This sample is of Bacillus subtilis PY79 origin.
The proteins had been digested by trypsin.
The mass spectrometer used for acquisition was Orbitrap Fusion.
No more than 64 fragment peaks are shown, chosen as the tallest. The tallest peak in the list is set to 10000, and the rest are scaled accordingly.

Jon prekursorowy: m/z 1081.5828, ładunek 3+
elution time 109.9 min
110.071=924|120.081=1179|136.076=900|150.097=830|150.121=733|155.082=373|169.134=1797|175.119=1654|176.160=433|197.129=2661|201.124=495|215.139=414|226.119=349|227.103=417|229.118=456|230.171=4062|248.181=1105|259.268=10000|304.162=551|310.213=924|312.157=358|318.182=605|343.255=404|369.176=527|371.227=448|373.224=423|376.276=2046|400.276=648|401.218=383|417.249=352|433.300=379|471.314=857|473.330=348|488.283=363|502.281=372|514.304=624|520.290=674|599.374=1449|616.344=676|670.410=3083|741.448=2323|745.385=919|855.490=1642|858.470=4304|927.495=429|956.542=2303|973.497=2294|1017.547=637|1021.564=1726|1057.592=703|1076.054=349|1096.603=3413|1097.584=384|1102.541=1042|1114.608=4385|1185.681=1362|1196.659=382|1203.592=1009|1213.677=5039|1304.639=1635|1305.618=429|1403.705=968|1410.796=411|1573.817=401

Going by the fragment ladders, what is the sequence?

Precursor record: m/z 1081.5828 | charge 3+ | neutral mass 3241.727 Da.

Stepping through the y ions from the C-terminus, beginning from water plus a proton (19.018):
y1 175.119: +156.101 = R
y2 304.162: +129.043 = E
y3 417.249: +113.087 = L/I
y4 488.283: +71.034 = A
y5 616.344: +128.061 = Q
y6 745.385: +129.041 = E
y7 858.470: +113.085 = L/I
y8 973.497: +115.027 = possibly D
y9 1102.541: +129.044 = E
y10 1203.592: +101.051 = T
y11 1304.639: +101.047 = T
y12 1403.705: +99.066 = V
y14 1573.817: +170.112 = a gap that may be A + V, or G + L/I (this step gives no order)
MH+ minus the last y ion: 1668.92 = residues left unassigned

b fragments, read from the N-terminus, starting with one proton (1.007):
b2 400.276: +399.269 = a gap that may be A + V, or G + L/I, after taking off the terminal +229.16 (this step gives no order)
b3 471.314: +71.038 = A
b4 599.374: +128.060 = Q
b5 670.410: +71.036 = A
b6 741.448: +71.038 = A
b7 855.490: +114.042 = N
b8 956.542: +101.052 = T
b9 1057.592: +101.050 = T
b10 1114.608: +57.016 = G
b11 1213.677: +99.069 = V

From b 1213.677, y 1573.817 and the neutral mass: 456.25 = residues left unassigned

Together the steps give [399.269 Da]AQAANTTGV[456.25 Da][170.112 Da]VTTE[115.027 Da]LEQALER, with each open stretch written as its mass. Leu and Ile weigh the same, so both are written L.

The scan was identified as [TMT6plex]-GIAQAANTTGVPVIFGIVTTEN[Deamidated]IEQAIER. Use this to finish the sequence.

Gap 399.269 -> [TMT6plex]-GI (399.268)
Gap 456.25 -> PVIF (456.274)
Gap 170.112 -> GI (170.106)
Gap 115.027 -> N[Deamidated] (115.027)
Total: 3241.740 Da calculated, 3241.727 Da from the precursor.

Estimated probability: 99%
Peak labels:
| m/z | ion |
|---|---|
| 120.081 | Imm-F |
| 169.134 | VP-CO internal |
| 175.119 | y1 |
| 197.129 | VP internal |
| 201.124 | VT internal |
| 229.118 | N[Deamidated]I internal |
| 230.171 | whole tag |
| 304.162 | y2 |
| 310.213 | PVI internal |
| 318.182 | IFG internal |
| 371.227 | GIVT internal |
| 400.276 | b2 |
| 417.249 | y3 |
| 471.314 | b3 |
| 488.283 | y4 |
| 514.304 | PVIFG internal |
| 599.374 | b4 |
| 616.344 | y5 |
| 670.410 | b5 |
| 741.448 | b6 |
| 745.385 | y6 |
| 855.490 | b7 |
| 858.470 | y7 |
| 956.542 | b8 |
| 973.497 | y8 |
| 1057.592 | b9 |
| 1096.603 | b10-H2O |
| 1097.584 | b10-NH3 |
| 1102.541 | y9 |
| 1114.608 | b10 |
| 1185.681 | a11 |
| 1196.659 | b11-NH3 |
| 1203.592 | y10 |
| 1213.677 | b11 |
| 1304.639 | y11 |
| 1403.705 | y12 |
| 1573.817 | y14 |